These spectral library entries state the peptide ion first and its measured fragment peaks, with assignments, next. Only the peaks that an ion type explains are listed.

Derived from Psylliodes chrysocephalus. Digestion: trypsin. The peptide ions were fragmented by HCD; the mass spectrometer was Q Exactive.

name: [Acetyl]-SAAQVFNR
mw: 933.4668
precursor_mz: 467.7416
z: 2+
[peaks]
72.081 [24] [V immonium]
84.045 [5] [Q-17 immonium]
101.071 [13] [Q immonium]
102.055 [4] [a1]
115.087 [9] [internal AA-28]
120.081 [33] [F immonium]
143.081 [13] [internal AA]
175.119 [18] [y1]
183.076 [100] [b2-18]
200.103 [19] [internal AQ]
201.087 [42] [b2]
244.128 [9] [a3]
262.117 [4] [internal FN]
271.139 [9] [internal AAQ]
272.124 [41] [b3]
289.162 [16] [y2]
359.190 [3] [y6-17^2+]
400.181 [7] [b4]
419.201 [4] [y3-17]
436.230 [52] [y3]
517.290 [5] [y4-18]
535.299 [60] [y4]
663.358 [35] [y5]
734.393 [13] [y6]
Certainty: confident, 99%

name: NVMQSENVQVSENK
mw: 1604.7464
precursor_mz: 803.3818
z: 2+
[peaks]
129.103 [7] [y1-18]
186.124 [100] [a2]
214.118 [75] [b2]
260.106 [20] [internal MQ]
261.155 [19] [y2]
345.160 [26] [b3]
390.198 [6] [y3]
477.229 [48] [y4]
576.297 [18] [y5]
687.330 [10] [y6-17]
704.359 [25] [y6]
917.462 [17] [y8]
1046.500 [11] [y9]
1133.541 [51] [y10]
1244.572 [18] [y11-17]
1261.600 [20] [y11]
1392.642 [26] [y12]
Certainty: confident, 99%

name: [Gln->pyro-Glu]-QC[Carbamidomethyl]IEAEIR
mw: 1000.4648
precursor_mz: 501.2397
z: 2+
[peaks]
84.045 [5] [a1]
86.097 [100] [L/I immonium]
101.071 [4] [Q immonium]
102.055 [5] [E immonium]
175.119 [26] [y1]
215.139 [11] [internal IE-28]
243.134 [14] [internal IE]
244.074 [17] [a2]
272.070 [48] [b2]
288.203 [29] [y2]
357.159 [12] [a3]
385.154 [12] [b3]
417.245 [15] [y3]
488.282 [39] [y4]
514.195 [3] [b4]
599.314 [10] [y5-18]
617.325 [41] [y5]
730.410 [12] [y6]
Certainty: confident, 99%